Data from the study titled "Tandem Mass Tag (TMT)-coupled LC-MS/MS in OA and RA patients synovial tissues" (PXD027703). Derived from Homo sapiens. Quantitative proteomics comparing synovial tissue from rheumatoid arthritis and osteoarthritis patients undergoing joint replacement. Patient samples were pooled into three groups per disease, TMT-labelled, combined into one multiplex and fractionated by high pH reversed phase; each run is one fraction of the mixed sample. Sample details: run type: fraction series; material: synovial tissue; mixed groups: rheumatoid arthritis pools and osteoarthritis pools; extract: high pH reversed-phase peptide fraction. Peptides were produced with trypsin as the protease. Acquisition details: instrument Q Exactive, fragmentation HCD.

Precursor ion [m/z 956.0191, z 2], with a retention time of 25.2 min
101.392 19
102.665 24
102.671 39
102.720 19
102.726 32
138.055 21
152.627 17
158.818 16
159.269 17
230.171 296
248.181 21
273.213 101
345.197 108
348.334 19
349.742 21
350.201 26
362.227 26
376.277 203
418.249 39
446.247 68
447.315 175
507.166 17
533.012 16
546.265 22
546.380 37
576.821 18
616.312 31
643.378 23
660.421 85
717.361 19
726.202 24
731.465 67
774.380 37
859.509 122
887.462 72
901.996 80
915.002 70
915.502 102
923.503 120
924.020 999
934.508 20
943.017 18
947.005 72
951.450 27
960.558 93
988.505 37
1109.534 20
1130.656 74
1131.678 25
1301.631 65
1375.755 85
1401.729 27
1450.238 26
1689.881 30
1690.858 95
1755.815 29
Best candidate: [TMT6plex]-DTM[Oxidation]STGLTGAANVAK[TMT6plex] (very strong, 99%)
Chemical formula: C74[13C]8H141N19[15N]2O28S
Calculated monoisotopic mass: 1910.0185 Da
Explained intensity: 66%
Bonds covered: 11 of 14
Protein match: Perilipin-4 (PLIN4, Q96Q06)
Organism: Homo sapiens
Neutral mass: 1910.024 Da
Order not shown by the fragments: M3-T5, G6-L7
Peaks accounted for:
101.392 19 unknown
102.665 24 unknown
102.671 39 unknown
102.720 19 unknown
102.726 32 unknown
138.055 21 unknown
152.627 17 unknown
158.818 16 unknown
159.269 17 unknown
230.171 296 tag ion
248.181 21 unknown
273.213 101 unknown
345.197 108 b1
348.334 19 unknown
349.742 21 unknown
350.201 26 unknown
362.227 26 unknown
376.277 203 y1
418.249 39 a2
446.247 68 b2
447.315 175 y2
507.166 17 unknown
533.012 16 unknown
546.265 22 unknown
546.380 37 y3
576.821 18 unknown
616.312 31 b4-CH4SO
643.378 23 unknown
660.421 85 y4
717.361 19 b5-CH4SO
726.202 24 unknown
731.465 67 y5
774.380 37 b6-CH4SO
859.509 122 y7
887.462 72 b7-CH4SO
901.996 80 unknown
915.002 70 unknown
915.502 102 unknown
923.503 120 unknown
924.020 999 precursor-CH4SO²⁺
934.508 20 unknown
943.017 18 unknown
947.005 72 precursor-H2O²⁺
951.450 27 b7
960.558 93 y8
988.505 37 unknown
1109.534 20 b9
1130.656 74 y10
1131.678 25 unknown
1301.631 65 unknown
1375.755 85 unknown
1401.729 27 unknown
1450.238 26 unknown
1689.881 30 unknown
1690.858 95 unknown
1755.815 29 unknown